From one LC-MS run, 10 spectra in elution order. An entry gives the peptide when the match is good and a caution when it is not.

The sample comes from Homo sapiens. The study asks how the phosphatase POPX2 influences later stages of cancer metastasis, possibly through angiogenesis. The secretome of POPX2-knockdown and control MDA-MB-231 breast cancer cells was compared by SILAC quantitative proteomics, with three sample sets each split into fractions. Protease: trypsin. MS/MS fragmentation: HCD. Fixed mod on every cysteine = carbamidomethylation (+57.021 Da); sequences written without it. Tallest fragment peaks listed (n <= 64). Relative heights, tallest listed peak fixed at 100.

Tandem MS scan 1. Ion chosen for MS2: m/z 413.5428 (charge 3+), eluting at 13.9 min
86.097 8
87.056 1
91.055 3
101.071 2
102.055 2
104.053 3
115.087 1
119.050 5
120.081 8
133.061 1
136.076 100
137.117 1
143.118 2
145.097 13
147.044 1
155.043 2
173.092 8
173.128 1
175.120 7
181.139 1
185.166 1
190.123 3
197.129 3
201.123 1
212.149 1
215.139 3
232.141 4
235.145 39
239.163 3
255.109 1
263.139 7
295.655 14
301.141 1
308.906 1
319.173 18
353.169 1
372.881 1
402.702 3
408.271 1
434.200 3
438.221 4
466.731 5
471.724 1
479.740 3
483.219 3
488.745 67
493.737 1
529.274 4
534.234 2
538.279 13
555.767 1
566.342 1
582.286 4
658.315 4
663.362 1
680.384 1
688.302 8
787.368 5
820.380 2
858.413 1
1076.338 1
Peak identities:
- 175.12: y_1 +R
- 232.14: y_2 +G
- 319.17: y_3 +S
- 434.20: y_4 +D
- 295.66: y_5^2+ +R
- 353.17: y_6^2+ +D
- 402.70: y_7^2+ +V
- 438.22: y_8^2+ +A
- 488.75: y_9^2+ +T
- 538.28: y_10^2+ +V
- 263.14: b_2 +YV
- 688.30: y_6-17
- 787.37: y_7-17
- 858.41: y_8-17
- 479.74: y_9-18^2+
- 529.27: y_10-18^2+
- 235.15: a_2
- 145.10: int TA-28
- 173.09: int TA
- 173.13: int VT-28
- 201.12: int VT
- 136.08: imm(Y)
Matches:
1) YVTAVDRDSGR (99%)
Modifications: none; Calculated mass: 1237.6051 Da; Bond coverage: 10 of 10; Species: Homo sapiens; Observed mass: 1237.607 Da; Order not fixed by the main ion series: none

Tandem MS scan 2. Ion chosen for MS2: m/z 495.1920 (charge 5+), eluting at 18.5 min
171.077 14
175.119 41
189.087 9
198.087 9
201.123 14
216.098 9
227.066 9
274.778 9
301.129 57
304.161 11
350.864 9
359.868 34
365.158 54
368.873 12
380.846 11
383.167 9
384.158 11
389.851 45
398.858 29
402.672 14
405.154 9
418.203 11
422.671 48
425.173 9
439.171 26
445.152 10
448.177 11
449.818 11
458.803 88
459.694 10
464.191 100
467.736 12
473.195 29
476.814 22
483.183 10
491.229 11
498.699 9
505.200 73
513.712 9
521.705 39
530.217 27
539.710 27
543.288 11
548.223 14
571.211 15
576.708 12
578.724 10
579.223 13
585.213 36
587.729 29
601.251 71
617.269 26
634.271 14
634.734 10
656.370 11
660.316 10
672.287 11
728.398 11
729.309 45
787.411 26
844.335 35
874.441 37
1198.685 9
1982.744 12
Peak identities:
- 175.12: y_1 +R
- 304.16: y_2 +E
- 464.19: y_3 +C
- 601.25: y_4 +H
- 301.13: y_4^2+
- 672.29: y_5 +A
- 729.31: y_6 +G
- 365.16: y_6^2+
- 844.34: y_7 +D
- 422.67: y_7^2+
- 473.20: y_8^2+ +T
- 530.22: y_9^2+ +N
- 587.73: y_10^2+ +D
- 189.09: b_2 +ST
- 383.17: b_4 +GH
- 634.27: b_7 +GGH
- 448.18: b_9^2+ +CT
- 505.20: b_10^2+ +N
- 585.21: b_11^2+ +C
- 521.71: y_9-17^2+
- 578.72: y_10-18^2+
- 171.08: b_2-18
- 439.17: b_9-18^2+
- 198.09: int TN-18
- 216.10: int TN
- 579.22: y_10-18^2+ M+1
Matches:
1) STGHGGHCTNCQDNTDGAHCER selected as M+1 (90%)
Modifications: only the fixed ones; Calculated mass: 2469.9193 Da; Bond coverage: 16 of 21; Species: Homo sapiens; Observed mass: 2470.924 Da (M+1 peak); Order not fixed by the main ion series: S1-T2, G3-H4, G5-H7, C8-T9

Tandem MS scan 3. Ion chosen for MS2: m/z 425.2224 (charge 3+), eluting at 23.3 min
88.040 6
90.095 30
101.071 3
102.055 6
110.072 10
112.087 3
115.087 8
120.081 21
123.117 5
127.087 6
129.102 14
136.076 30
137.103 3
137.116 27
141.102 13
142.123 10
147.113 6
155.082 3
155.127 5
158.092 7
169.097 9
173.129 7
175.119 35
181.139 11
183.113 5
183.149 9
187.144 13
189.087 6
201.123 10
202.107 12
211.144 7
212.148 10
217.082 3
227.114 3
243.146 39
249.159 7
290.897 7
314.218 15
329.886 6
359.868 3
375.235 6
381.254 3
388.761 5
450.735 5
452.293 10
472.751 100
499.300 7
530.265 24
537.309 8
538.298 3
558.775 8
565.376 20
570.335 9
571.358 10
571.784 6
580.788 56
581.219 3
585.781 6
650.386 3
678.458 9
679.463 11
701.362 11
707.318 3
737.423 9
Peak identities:
- 175.12: y_1 +R
- 375.24: y_3 +TV
- 538.30: y_4 +Y
- 701.36: y_5 +Y
- 472.75: y_7^2+ +SR
- 530.27: y_8^2+ +D
- 580.79: y_9^2+ +T
- 158.09: y_1-17
- 571.78: y_9-18^2+
- 187.14: a_2
- 88.04: imm(D)
- 112.09: imm(R-17)
- 136.08: imm(Y)
Matches:
1) ITDSRYYTVR (99%)
Modifications: none; Calculated mass: 1272.6463 Da; Bond coverage: 7 of 9; Species: Homo sapiens; Observed mass: 1272.645 Da; Order not fixed by the main ion series: S4-R5, T8-V9

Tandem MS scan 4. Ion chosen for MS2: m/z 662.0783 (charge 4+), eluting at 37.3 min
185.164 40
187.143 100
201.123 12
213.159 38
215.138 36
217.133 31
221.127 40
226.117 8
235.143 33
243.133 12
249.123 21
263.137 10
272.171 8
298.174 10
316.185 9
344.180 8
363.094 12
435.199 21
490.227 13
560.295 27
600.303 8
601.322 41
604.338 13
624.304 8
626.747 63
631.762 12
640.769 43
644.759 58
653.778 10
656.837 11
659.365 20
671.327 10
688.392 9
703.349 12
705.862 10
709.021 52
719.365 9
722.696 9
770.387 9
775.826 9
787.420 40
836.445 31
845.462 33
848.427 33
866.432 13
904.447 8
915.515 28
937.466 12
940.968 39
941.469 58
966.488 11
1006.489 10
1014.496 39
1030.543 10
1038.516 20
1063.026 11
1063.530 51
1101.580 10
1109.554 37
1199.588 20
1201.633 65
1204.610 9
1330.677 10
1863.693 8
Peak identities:
- 272.17: y_2 +PR
- 560.30: y_4 +CK
- 659.37: y_5 +V
- 787.42: y_6 +Q
- 915.52: y_7 +K
- 1030.54: y_8 +N[+0.9840]
- 1101.58: y_9 +A
- 705.86: y_12^2+ +HAT
- 770.39: y_13^2+ +E
- 848.43: y_15^2+ +GV
- 940.97: y_17^2+ +GQ
- 1014.50: y_18^2+ +F
- 1063.03: y_19^2+ +P
- 709.02: y_19^3+
- 249.12: b_2 +FT
- 221.13: a_2
- 941.47: y_17^2+ M+1
Matches:
1) FTGSQPFGQGVEHATAN[+0.9840]KQVCKPR (98%)
Modifications: deamidation on N17; Calculated mass: 2644.2816 Da; Bond coverage: 14 of 23; Species: Homo sapiens; Observed mass: 2644.284 Da; Order not fixed by the main ion series: F1-T2, G3-Q5, G8-Q9, G10-V11, H13-T15, C21-K22, P23-R24

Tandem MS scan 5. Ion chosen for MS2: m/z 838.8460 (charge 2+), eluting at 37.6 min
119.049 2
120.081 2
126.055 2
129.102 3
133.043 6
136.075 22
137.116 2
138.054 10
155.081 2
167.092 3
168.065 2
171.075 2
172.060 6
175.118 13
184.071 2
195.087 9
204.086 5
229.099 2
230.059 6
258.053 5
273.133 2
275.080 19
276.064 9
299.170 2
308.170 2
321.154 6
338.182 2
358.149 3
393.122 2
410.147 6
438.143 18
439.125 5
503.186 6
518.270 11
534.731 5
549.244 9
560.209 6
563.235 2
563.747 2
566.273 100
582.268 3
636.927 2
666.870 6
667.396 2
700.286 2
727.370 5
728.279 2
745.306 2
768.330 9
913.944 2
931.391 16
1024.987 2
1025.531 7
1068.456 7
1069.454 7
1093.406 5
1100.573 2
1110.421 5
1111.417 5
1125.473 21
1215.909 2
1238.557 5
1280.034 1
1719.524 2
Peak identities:
- 175.12: y_1 +R
- 338.18: y_2 +Y
- 566.27: y_4 +PM
- 768.33: y_6 +SD
- 931.39: y_7 +Y
- 1068.46: y_8 +H
- 534.73: y_8^2+
- 1125.47: y_9 +G
- 563.24: y_9^2+
- 1238.56: y_10 +L
- 275.08: b_2 +CN
- 438.14: b_3 +Y
- 745.31: b_6 +LGH
- 1110.42: b_9 +YSD
- 321.15: y_2-17
- 549.24: y_4-17
- 258.05: b_2-17
- 728.28: b_6-17
- 1093.41: b_9-17
- 133.04: a_1
- 410.15: a_3
- 167.09: int GH-28
- 195.09: int GH
- 229.10: int PM
- 308.17: int LGH
- 358.15: int GHY
- 503.19: int HYSD
- 136.08: imm(Y)
- 1069.45: y_8 M+1
- 1111.42: b_9 M+1
Matches:
1) CNYLGHYSDPMYR selected as M+1 (45%)
2) CN[+0.9840]YLGHYSDPMYR (40%)
A deamidated peptide is hard to tell from a heavier isotope of the unmodified one.
Species: Homo sapiens; Observed mass: 1675.677 Da (M+1 peak)

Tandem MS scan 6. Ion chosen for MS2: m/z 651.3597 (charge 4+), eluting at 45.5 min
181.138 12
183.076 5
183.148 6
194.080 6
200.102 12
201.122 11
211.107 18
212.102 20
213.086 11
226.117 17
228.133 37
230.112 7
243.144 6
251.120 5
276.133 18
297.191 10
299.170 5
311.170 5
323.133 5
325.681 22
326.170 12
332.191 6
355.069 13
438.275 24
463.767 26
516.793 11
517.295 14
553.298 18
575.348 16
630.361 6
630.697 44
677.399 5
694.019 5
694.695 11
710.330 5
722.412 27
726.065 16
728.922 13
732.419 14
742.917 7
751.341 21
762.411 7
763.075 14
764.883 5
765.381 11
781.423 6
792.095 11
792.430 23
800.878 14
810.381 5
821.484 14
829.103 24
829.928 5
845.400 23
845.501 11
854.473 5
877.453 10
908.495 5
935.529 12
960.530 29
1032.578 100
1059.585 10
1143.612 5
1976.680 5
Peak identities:
- 575.35: y_5
- 722.41: y_6 +F
- 821.48: y_7 +V
- 935.53: y_8 +N
- 1032.58: y_9 +P
- 516.79: y_9^2+
- 1059.59: y_19^2+
- 792.10: y_22^3+ +AQG
- 228.13: b_2 +VQ
- 299.17: b_3 +A
- 1143.61: y_21-17^2+
- 211.11: b_2-17
- 212.10: int GPG
- 311.17: int PNV
- 517.30: y_9^2+ M+1
- 792.43: y_22^3+ M+1
Matches:
1) VQAQGPGLKEAFTNKPNVFTVVTR selected as M+1 (90%)
Modifications: none; Calculated mass: 2600.4075 Da; Bond coverage: 8 of 23; Species: Homo sapiens; Observed mass: 2601.410 Da (M+1 peak); Order not fixed by the main ion series: V1-Q2, Q4-G5, P6-K15, T20-R24

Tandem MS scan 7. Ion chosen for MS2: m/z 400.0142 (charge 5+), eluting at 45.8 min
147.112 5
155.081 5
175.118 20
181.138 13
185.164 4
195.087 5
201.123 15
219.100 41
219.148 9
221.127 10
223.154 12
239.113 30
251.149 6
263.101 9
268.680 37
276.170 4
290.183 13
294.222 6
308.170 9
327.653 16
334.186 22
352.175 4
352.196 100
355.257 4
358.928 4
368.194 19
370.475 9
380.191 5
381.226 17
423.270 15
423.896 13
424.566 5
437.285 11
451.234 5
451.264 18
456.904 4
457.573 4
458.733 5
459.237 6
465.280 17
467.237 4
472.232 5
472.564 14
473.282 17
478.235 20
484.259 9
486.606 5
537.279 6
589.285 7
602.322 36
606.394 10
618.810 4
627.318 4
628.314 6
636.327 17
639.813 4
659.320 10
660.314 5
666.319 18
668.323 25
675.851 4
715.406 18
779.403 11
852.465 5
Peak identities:
- 175.12: y_1 +R
- 537.28: y_4 +SM[+15.9949]K
- 666.32: y_5 +E
- 779.40: y_6 +L
- 458.73: y_7^2+ +H
- 589.29: y_9^2+ +FN
- 639.81: y_10^2+ +T
- 668.32: y_11^2+ +G
- 478.24: y_12^3+ +P
- 628.31: y_16^3+
- 352.20: b_3 +ITH
- 465.28: b_4 +L
- 473.28: y_4-64
- 602.32: y_5-64
- 715.41: y_6-64
- 852.47: y_7-64
- 636.33: y_11-64^2+
- 659.32: y_11-18^2+
- 334.19: b_3-18
- 437.29: a_4
- 380.19: int HLE
- 451.26: int THLV
Matches:
1) ITHLVPGTFNHLESM[+15.9949]KR (99%)
Modifications: oxidation on M15; Calculated mass: 1995.0360 Da; Bond coverage: 12 of 16; Species: Homo sapiens; Observed mass: 1995.035 Da; Order not fixed by the main ion series: T2-H3, F9-N10, S14-K16

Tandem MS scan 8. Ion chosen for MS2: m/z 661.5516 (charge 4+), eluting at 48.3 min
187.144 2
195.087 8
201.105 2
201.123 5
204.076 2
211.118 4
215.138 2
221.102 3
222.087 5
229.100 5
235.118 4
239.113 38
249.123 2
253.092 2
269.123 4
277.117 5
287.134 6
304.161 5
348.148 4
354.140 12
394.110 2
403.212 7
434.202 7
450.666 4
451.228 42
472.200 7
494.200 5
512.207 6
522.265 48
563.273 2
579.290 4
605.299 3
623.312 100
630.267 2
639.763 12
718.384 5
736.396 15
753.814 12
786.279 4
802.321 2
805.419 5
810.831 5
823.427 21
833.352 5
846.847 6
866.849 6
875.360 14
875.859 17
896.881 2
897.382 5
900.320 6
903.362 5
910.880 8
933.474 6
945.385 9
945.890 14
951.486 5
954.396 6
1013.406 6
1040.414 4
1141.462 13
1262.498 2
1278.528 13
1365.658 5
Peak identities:
- 304.16: y_2 +ER
- 451.23: y_3 +F
- 522.27: y_4 +A
- 623.31: y_5 +T
- 736.40: y_6 +L
- 823.43: y_7 +S
- 951.49: y_9 +GA
- 1365.66: y_12 +PMW
- 239.11: b_2 +TH
- 354.14: b_3 +D
- 512.21: b_5 +GT
- 786.28: b_7 +CN
- 900.32: b_8 +N
- 450.67: b_8^2+
- 1013.41: b_9 +L
- 1141.46: b_10 +Q
- 1278.53: b_11 +H
- 639.76: b_11^2+
- 753.81: b_13^2+ +PM
- 846.85: b_14^2+ +W
- 875.36: b_15^2+ +G
- 910.88: b_16^2+ +A
- 954.40: b_17^2+ +S
- 287.13: y_2-17
- 434.20: y_3-17
- 605.30: y_5-18
- 718.38: y_6-18
- 805.42: y_7-18
- 403.21: y_7-18^2+
- 933.47: y_9-18
- 221.10: b_2-18
- 494.20: b_5-18
- 866.85: b_15-17^2+
- 945.39: b_17-18^2+
- 945.89: b_17-17^2+
- 211.12: a_2
- 187.14: int LT-28
- 201.11: int PM-28
- 201.12: int SL
- 215.14: int LT
- 229.10: int PM
- 235.12: int HP
- 249.12: int FE-28
- 253.09: int HD
- 277.12: int FE
- 472.20: int PMWG
- 630.27: int PMWGAS
- 875.86: b_15^2+ M+1
Matches:
1) THDGTCNNLQHPMWGASLTAFER (99%)
Modifications: only the fixed ones; Calculated mass: 2642.1754 Da; Bond coverage: 17 of 22; Species: Homo sapiens; Observed mass: 2642.177 Da; Order not fixed by the main ion series: T1-H2, G4-T5, C6-N7, P12-M13, E22-R23

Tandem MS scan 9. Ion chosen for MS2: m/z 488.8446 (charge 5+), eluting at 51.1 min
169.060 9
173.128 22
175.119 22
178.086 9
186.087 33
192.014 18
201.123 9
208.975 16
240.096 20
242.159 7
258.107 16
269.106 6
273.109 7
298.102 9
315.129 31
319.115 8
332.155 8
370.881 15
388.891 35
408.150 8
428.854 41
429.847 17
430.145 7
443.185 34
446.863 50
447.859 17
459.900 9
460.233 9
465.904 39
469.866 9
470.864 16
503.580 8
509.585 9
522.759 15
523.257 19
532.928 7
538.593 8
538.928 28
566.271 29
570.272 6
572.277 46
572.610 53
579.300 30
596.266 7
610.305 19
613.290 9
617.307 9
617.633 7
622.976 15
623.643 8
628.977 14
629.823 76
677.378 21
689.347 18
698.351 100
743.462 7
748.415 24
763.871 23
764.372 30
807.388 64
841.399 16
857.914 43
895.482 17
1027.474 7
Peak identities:
- 175.12: y_1 +R
- 522.76: y_7^2+
- 579.30: y_8^2+ +L
- 629.82: y_9^2+ +T
- 698.35: y_10^2+ +H
- 465.90: y_10^3+
- 763.87: y_11^2+ +M
- 509.59: y_11^3+
- 807.39: y_12^2+ +S
- 538.59: y_12^3+
- 857.91: y_13^2+ +T
- 572.28: y_13^3+
- 628.98: y_15^3+ +GL
- 186.09: b_2 +AN
- 315.13: b_3 +E
- 443.19: b_4 +Q
- 613.29: b_6 +LG
- 841.40: y_6-17
- 689.35: y_10-18^2+
- 169.06: b_2-17
- 298.10: b_3-17
- 596.27: b_6-17
- 1027.47: b_10-18
- 240.10: int EQ-18
- 258.11: int EQ
- 269.11: int MH
- 570.27: int FREH
- 523.26: y_7^2+ M+1
- 572.61: y_13^3+ M+1
- 764.37: y_11^2+ M+1
Matches:
1) ANEQLGLTSMHTLWFREHNR (99%)
Modifications: none; Calculated mass: 2439.1866 Da; Bond coverage: 13 of 19; Species: Homo sapiens; Observed mass: 2439.187 Da; Order not fixed by the main ion series: A1-N2, W14-N19

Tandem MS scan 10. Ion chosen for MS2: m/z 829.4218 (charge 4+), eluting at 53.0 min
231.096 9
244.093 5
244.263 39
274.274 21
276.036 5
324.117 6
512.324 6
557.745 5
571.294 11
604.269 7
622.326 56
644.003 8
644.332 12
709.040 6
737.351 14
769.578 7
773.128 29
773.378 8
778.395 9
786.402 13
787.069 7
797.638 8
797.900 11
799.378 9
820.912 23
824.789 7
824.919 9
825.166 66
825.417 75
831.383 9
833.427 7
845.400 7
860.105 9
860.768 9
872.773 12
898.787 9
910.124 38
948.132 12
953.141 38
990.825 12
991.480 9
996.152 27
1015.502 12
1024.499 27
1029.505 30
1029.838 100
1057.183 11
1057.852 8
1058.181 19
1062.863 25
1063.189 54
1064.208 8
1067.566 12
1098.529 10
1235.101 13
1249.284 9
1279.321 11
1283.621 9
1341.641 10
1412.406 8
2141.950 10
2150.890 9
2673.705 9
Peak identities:
- 622.33: y_5
- 737.35: y_6 +N[+0.9840]
- 644.00: y_15^3+
- 786.40: y_19^3+
- 910.12: y_22^3+ +NKE
- 953.14: y_23^3+ +E
- 996.15: y_24^3+ +E
- 1029.84: y_25^3+ +T
- 1062.86: y_26^3+ +V
- 860.11: b_21^3+
- 1235.10: y_20-17^2+
- 824.92: precursor-18^4+
- 825.17: precursor-17^4+
- 644.33: y_15^3+ M+1
- 825.42: precursor-17^4+ M+1
- 1063.19: y_26^3+ M+1
Matches:
1) KVTEENKELANELRRPPLCYHN[+0.9840]GVQYR (90%)
Modifications: deamidation on N22; Calculated mass: 3313.6626 Da; Bond coverage: 9 of 26; Species: Homo sapiens; Observed mass: 3313.658 Da; Order not fixed by the main ion series: N6-E8, L9-E12, L13-H21, G23-R27